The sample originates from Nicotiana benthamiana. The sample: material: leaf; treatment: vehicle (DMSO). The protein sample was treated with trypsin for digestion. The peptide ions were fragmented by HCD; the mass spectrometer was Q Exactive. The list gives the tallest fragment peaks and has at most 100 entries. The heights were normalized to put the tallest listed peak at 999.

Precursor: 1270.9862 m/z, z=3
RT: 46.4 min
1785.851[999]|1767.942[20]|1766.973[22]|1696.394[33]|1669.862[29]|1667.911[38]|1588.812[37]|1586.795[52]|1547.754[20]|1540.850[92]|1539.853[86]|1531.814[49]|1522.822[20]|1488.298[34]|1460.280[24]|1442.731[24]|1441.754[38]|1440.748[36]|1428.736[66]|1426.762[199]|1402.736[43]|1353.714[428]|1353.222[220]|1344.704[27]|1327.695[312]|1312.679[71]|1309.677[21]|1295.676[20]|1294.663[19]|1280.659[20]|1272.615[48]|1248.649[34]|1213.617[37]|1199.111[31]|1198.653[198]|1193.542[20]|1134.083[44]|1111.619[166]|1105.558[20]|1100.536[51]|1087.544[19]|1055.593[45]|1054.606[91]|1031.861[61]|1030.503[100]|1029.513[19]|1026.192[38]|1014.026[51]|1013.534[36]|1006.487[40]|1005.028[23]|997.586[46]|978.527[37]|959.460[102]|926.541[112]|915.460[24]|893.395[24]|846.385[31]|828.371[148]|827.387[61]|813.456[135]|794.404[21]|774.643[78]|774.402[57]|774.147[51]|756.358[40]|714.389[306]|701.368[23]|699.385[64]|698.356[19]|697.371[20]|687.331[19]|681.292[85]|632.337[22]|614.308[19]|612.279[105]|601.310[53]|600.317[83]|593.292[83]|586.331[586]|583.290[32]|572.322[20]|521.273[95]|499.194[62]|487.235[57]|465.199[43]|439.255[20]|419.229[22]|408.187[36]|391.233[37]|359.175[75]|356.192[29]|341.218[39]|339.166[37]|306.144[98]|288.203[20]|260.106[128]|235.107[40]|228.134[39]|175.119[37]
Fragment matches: 701.368 y(12)(2+); 794.404 y(14)(2+); 1199.111 y(21)(2+); 1248.649 y(22)(2+); 1353.714 y(24)(2+); 1488.298 y(27)(2+); 1531.814 y(28)(2+); 235.107 b(2); 306.144 b(3); 419.229 b(4); 893.395 b(9); 1006.487 b(10); 1105.558 b(11); 1344.704 y(24)-H2O(2+); 1522.822 y(28)-H2O(2+); 1087.544 b(11)-H2O; 391.233 a(4)
Proposed peptide: YAAISQDSGLVPIVEPEILLDGEHGIDRTFEVAQ[Deamidated]K
Probability correct: 0.30
Neutral mass: 3809.937 Da